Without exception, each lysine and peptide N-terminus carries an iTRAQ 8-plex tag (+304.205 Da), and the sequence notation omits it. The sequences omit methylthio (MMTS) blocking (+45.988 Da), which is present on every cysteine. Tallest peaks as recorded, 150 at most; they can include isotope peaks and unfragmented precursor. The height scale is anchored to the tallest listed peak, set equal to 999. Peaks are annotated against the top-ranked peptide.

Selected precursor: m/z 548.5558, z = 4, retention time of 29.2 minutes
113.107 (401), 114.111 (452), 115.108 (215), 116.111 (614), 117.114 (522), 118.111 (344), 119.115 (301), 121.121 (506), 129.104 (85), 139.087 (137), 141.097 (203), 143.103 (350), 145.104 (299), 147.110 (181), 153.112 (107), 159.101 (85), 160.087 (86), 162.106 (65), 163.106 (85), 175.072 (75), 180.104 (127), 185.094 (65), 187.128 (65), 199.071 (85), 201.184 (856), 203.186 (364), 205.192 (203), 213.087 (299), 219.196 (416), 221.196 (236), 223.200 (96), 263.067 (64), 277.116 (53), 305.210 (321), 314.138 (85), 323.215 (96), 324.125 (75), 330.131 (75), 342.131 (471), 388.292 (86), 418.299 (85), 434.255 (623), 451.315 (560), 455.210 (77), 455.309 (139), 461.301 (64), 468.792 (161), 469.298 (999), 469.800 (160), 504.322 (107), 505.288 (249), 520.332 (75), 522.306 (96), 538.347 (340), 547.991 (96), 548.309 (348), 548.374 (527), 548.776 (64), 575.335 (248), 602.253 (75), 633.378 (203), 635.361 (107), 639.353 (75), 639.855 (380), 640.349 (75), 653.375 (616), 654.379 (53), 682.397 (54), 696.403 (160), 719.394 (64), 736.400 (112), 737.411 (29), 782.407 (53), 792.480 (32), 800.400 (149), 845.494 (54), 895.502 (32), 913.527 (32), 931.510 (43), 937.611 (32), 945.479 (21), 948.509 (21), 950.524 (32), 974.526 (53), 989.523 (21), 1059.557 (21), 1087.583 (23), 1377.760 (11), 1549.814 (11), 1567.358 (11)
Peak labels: 451.315 y1, 538.347 y2, 653.375 y3, 800.400 y4, 434.255 b1, 505.288 b2, 469.298 b3²⁺, 575.335 b5²⁺, 639.855 b6²⁺, 696.403 b7²⁺, 520.332 y2-H2O, 635.361 y3-H2O, 782.407 y4-H2O, 455.210 int PDEL, 305.210 intact tag, 113.107 reporter ion, 114.111 reporter ion, 115.108 reporter ion, 116.111 reporter ion, 117.114 reporter ion, 118.111 reporter ion, 119.115 reporter ion, 121.121 reporter ion, 469.800 b3²⁺ isotope, 654.379 y3 isotope
Possible sequences:
1. EAKPDELM[Oxidation]DSK	90%
2. EAKPEDLM[Oxidation]DSK	5%
Different peptides fit this precursor.
Modifications: oxidation on M8
Chemical formula: C73[13C]21H159N22[15N]3O31S
Mass error: -1.3 ppm
Explained intensity: 50%
Bond coverage: 9 of 10
Taxon: Homo sapiens
Observed mass: 2190.194 Da

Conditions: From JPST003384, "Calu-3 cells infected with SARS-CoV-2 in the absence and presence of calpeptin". Species of origin: Homo sapiens. Recorded for this sample: strain: Calu-3; material: cells. enzyme=trypsin. What were the spectra measured on? TripleTOF 5600.